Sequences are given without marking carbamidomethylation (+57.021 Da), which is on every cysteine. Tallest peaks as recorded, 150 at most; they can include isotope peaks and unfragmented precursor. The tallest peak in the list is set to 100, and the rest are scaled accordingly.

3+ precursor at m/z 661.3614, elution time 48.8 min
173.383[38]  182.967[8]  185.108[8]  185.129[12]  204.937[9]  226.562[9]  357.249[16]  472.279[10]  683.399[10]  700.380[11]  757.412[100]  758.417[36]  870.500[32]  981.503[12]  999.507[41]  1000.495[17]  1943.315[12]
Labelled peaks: y3 at 357.249, y4 at 472.279, y6 at 700.380, y7 at 757.412, y8 at 870.500, b2 at 185.129, b10 at 999.507, y13-H2O++ at 683.399, b10-H2O at 981.503, y7 13C at 758.417
Peptide candidates:
#1 LATPDTTIADLIGEVDPIK - 90%
Theoretical neutral mass: 1981.0619 Da
Backbone bonds with an ion: 7 of 18
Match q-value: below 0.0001
Protein's organism: Ferrimicrobium acidiphilum
Precursor neutral mass: 1981.062 Da
Stretches of unproven order: L1-A2, T3-D10, E14-V15, P17-K19

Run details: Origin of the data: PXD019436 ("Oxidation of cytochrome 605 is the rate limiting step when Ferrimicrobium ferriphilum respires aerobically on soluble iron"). Biological source: Ferrimicrobium acidiphilum DSM 19497. Sample details: strain: DSM 19497; material: cells. Digestion enzyme: trypsin. Mass spectrometer Orbitrap Fusion, fragmentation HCD.